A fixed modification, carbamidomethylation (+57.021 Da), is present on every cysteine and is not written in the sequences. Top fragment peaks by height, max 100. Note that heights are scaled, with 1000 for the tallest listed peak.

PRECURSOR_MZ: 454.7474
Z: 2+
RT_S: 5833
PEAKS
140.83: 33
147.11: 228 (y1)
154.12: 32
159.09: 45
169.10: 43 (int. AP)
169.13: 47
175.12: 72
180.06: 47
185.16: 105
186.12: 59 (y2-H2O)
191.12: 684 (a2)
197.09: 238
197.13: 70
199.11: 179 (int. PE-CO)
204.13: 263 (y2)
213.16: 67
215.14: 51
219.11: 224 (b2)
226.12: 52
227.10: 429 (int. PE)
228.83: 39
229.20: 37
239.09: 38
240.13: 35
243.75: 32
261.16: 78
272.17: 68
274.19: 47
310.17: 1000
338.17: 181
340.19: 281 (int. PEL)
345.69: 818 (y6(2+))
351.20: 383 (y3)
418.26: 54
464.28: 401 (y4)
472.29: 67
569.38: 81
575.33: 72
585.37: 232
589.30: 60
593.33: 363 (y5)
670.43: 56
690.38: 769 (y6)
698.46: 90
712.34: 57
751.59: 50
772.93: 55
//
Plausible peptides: {"FAPELFGK": "99%"}
Mods: none; Molecular formula: C45H65N9O11; Cleavages seen: 6 of 7; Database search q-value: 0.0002; Protein match: Peptide chain release factor 3 (prfC, Q6ML87); Protein positions: 397-404; Stretches of unproven order: F1-A2

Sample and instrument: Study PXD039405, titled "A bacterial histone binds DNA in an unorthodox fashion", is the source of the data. Sample conditions: organism: Bdellovibrio bacteriovorus; material: cells; extract: whole cell extract; method: Q Exactive, HCD, 120 min gradient. Proteins were proteolysed with trypsin. Fragmented using HCD.